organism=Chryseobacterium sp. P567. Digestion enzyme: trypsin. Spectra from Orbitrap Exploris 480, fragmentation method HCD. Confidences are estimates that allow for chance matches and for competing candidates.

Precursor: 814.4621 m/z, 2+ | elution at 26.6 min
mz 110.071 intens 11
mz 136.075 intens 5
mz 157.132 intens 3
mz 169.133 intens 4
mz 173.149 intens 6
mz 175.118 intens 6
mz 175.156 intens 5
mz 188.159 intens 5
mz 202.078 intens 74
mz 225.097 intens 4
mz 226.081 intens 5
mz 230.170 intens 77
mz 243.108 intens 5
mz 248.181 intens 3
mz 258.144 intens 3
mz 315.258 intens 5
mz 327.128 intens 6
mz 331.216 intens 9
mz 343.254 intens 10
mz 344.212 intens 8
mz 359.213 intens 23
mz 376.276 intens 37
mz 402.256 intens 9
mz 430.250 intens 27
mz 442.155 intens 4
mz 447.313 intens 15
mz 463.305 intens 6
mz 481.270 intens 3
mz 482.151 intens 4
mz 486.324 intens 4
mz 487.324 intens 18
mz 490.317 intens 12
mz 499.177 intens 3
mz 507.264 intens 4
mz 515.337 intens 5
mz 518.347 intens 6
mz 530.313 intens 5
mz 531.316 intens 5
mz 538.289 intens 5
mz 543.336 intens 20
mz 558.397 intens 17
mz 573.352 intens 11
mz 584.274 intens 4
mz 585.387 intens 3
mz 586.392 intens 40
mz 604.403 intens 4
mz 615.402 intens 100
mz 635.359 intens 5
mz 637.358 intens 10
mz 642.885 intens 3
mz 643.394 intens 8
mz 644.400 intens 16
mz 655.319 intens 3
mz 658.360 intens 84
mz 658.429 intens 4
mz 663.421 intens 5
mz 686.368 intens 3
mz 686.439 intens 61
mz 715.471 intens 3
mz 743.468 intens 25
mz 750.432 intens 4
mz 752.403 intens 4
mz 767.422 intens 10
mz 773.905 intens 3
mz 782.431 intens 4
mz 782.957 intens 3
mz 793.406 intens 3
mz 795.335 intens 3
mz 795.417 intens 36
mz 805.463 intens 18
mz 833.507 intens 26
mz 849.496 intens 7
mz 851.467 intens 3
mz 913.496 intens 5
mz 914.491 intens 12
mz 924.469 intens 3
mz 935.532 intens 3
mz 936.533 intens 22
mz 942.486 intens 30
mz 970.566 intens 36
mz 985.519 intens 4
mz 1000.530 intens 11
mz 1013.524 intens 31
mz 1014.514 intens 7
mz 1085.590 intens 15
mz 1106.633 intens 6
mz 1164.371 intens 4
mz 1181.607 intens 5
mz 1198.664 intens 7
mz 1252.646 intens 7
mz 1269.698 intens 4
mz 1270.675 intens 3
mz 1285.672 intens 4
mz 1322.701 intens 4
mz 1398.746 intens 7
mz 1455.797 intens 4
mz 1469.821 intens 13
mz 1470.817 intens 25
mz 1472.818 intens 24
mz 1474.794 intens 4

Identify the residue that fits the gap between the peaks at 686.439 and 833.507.
Gap of 147.068 observed, consistent with residue mass 147.068 for phenylalanine (F).

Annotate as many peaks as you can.
376.276 -> y1, 447.313 -> y2, 518.347 -> y3, 615.402 -> y4, 686.439 -> y5, 833.507 -> y6, 970.566 -> y7, 1085.590 -> y8, 1198.664 -> y9, 1269.698 -> y10, 635.359 -> y10²⁺, 359.213 -> b1, 430.250 -> b2, 543.336 -> b3, 658.360 -> b4, 795.417 -> b5, 942.486 -> b6, 1013.524 -> b7, 507.264 -> b7²⁺, 1181.607 -> b9, 1252.646 -> b10, 924.469 -> b6-H2O, 331.216 -> a1, 402.256 -> a2, 515.337 -> a3, 767.422 -> a5, 914.491 -> a6, 805.463 -> parent-H2O²⁺, 110.071 -> immonium H, 230.170 -> intact tag

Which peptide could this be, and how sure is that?
[TMT6plex]-EAIDHFAPAAK[TMT6plex] (high, 99%)

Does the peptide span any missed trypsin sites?
None present.

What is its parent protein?
Peptidase S8 (EU348_16830, A0A411DQV9, Chryseobacterium indologenes), residues 256 to 266.

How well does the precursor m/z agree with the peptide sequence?
The calculated m/z comes out at 814.4640, for an error of -2.4 ppm.

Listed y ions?
y1, y2, y3, y4, y5, y6, y7, y8, y9 and y10.